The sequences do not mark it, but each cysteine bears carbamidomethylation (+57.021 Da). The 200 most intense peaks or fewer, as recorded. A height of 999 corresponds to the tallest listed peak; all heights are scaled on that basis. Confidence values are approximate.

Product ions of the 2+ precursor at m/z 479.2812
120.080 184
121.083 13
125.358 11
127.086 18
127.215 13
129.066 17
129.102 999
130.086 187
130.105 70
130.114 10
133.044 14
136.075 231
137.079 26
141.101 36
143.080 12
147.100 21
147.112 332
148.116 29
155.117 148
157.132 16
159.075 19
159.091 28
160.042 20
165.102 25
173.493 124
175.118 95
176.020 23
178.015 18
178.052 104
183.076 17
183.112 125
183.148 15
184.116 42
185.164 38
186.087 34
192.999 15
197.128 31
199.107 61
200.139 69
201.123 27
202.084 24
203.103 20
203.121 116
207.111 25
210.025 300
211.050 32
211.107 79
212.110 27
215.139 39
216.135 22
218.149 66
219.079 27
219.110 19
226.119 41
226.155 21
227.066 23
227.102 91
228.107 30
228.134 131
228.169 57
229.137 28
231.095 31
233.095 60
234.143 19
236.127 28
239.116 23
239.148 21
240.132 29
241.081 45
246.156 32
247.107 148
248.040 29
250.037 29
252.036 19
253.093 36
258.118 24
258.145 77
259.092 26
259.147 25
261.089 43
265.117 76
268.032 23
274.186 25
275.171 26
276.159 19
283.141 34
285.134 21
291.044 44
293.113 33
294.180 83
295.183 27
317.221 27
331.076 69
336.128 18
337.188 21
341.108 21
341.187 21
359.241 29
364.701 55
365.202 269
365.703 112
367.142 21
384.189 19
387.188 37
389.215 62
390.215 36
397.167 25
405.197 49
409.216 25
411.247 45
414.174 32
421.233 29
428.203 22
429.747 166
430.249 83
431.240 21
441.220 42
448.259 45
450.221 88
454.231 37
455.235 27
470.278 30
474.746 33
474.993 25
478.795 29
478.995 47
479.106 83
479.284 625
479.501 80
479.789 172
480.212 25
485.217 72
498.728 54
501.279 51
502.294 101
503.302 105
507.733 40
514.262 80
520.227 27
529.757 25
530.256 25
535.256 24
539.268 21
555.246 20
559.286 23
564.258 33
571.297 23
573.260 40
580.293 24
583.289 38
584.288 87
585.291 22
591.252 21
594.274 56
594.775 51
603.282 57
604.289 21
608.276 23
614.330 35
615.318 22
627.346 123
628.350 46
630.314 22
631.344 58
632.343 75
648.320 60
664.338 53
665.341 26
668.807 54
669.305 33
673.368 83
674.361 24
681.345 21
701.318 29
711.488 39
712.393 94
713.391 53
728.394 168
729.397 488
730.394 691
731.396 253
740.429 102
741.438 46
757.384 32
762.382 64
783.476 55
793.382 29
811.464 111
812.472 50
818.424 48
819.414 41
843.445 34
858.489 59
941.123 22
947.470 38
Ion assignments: 129.102 y1-H2O, 130.086 y1-NH3, 130.105 y1-H2O 13C, 147.112 y1, 148.116 y1 13C, 183.112 b4-NH3++, 228.169 b2, 283.141 internal GPQ, 317.221 y3, 337.188 y6++, 421.233 y8-NH3++, 429.747 y8++, 430.249 y4-H2O, 431.240 y4-NH3, 448.259 y4, 470.278 precursor-H2O++, 479.284 precursor++, 479.789 precursor++ 13C, 559.286 y5-NH3, 673.368 y6, 712.393 b7, 713.391 b7 13C, 730.394 y7, 731.396 y7 13C, 811.464 b8, 812.472 b8 13C, 858.489 y8
Candidate: VKGPQMAVK
Estimated confidence: 99%
Alternative assignments: n/a
Mods: none | Molecular formula: C42H76N12O11S | Theoretical neutral mass: 956.5477 Da | Mass error: +0.1 ppm | Bonds covered: 7 of 8 | Protein: AHNAK nucleoprotein (Ahnak, E9Q616) | Location: 535-543 | Precursor neutral mass: 956.548 Da | Cleavage: one end was not made by the enzyme

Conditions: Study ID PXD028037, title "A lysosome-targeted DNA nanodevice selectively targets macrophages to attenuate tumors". Origin (species): Mus musculus. Proteins were subjected to digestion with trypsin. Instrument = Orbitrap Fusion Lumos; fragmentation = HCD.